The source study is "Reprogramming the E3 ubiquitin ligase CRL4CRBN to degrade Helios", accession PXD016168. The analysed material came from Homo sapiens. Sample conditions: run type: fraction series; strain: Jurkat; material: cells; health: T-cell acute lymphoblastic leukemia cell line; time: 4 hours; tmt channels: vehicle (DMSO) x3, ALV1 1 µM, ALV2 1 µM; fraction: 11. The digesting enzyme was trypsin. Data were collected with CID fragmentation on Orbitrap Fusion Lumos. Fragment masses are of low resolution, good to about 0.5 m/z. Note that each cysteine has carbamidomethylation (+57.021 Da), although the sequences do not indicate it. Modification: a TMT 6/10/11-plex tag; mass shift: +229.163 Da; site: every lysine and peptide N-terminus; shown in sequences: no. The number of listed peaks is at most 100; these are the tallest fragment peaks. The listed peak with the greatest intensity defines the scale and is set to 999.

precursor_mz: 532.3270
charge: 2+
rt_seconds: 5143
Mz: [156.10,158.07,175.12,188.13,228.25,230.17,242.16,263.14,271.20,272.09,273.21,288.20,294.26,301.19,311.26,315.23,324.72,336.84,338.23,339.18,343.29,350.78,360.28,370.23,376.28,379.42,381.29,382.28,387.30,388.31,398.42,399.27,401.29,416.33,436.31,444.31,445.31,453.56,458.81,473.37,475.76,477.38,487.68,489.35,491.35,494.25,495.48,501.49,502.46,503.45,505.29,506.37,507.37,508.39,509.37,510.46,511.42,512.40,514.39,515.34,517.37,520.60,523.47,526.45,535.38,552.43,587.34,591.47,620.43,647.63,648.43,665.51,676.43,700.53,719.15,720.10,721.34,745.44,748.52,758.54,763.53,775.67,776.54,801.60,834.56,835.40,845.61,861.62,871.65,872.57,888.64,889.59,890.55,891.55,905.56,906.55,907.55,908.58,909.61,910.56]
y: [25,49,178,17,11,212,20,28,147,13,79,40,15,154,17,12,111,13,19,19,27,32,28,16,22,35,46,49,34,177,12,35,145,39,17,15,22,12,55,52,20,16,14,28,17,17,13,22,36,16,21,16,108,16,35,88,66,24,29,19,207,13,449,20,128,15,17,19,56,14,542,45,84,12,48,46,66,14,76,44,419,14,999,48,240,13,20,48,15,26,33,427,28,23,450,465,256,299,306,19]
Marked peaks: 175.12 (y(1)+ +R), 288.20 (y(2)+ +L), 416.33 (y(3)+ +Q), 676.43 (y(5)+ +FL), 763.53 (y(6)+ +S), 382.28 (y(6)++), 301.19 (b(1)+ +A), 388.31 (b(2)+ +S), 535.38 (b(3)+ +F), 648.43 (b(4)+ +L), 776.54 (b(5)+ +Q), 889.59 (b(6)+ +L), 158.07 (y(1)-NH3+), 271.20 (y(2)-NH3+), 399.27 (y(3)-NH3+), 517.37 (b(3)-H2O+), 758.54 (b(5)-H2O+), 872.57 (b(6)-NH3+), 273.21 (a(1)+), 360.28 (a(2)+), 507.37 (a(3)+), 620.43 (a(4)+), 748.52 (a(5)+), 861.62 (a(6)+), 523.47 (precursor-H2O++), 890.55 (b(6)+ isotope)
Plausible peptides: {"ASFLQLR": 0.99}
Mass error: +0.5 ppm; Intensity explained: 53%; Protein: Signal peptide peptidase-like 2B (SPPL2B, Q8TCT7); Location: 62-68; Taxon: Homo sapiens